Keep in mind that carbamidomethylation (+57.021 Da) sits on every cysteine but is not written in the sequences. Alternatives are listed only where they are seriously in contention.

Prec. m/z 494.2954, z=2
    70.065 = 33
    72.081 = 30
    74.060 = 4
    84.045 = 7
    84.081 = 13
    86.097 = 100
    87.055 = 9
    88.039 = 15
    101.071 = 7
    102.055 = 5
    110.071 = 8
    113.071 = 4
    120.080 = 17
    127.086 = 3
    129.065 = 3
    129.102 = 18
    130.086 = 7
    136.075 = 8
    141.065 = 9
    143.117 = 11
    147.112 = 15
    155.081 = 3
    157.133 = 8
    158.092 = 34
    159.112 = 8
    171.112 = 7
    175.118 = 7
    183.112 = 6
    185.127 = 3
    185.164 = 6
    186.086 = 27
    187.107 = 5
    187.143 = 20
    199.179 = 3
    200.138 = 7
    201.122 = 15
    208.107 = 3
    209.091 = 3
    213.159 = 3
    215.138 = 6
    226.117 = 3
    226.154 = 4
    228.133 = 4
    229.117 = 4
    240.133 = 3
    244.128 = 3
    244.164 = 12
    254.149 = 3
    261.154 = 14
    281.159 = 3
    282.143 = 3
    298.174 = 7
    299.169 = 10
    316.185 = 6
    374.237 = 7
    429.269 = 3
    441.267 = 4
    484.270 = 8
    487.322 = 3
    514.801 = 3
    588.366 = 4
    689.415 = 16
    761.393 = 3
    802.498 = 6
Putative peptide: NAITTLINK 0.99
Molecular formula: C43H78N12O14
Monoisotopic mass: 986.5760 Da
Matched intensity: 59%
Bonds covered: 7 of 8
Observed mass: 986.576 Da
Ion assignments:
147.11,y1 +K
261.15,y2 +N
374.24,y3 +I
487.32,y4 +L
244.16,y4++
588.37,y5 +T
689.42,y6 +T
802.50,y7 +I
186.09,b2 +NA
299.17,b3 +I
129.10,y1-H2O
130.09,y1-NH3
244.13,y2-NH3
281.16,b3-H2O
282.14,b3-NH3
87.06,a1
158.09,a2
157.13,internal-AI-CO
185.13,internal-AI
187.14,internal-IT-CO
200.14,internal-IN-CO
215.14,internal-IT
228.13,internal-IN
298.17,internal-ITT-H2O
316.19,internal-ITT
429.27,internal-ITTL
74.06,T immonium
84.08,K-NH3 immonium
86.10,L/I immonium

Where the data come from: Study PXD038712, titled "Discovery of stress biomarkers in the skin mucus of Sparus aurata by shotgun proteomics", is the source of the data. The sample was taken from Sparus aurata. Recorded for this sample: material: skin mucus; treatment: hypoxia. Digestion enzyme: trypsin. MS instrument: Q Exactive.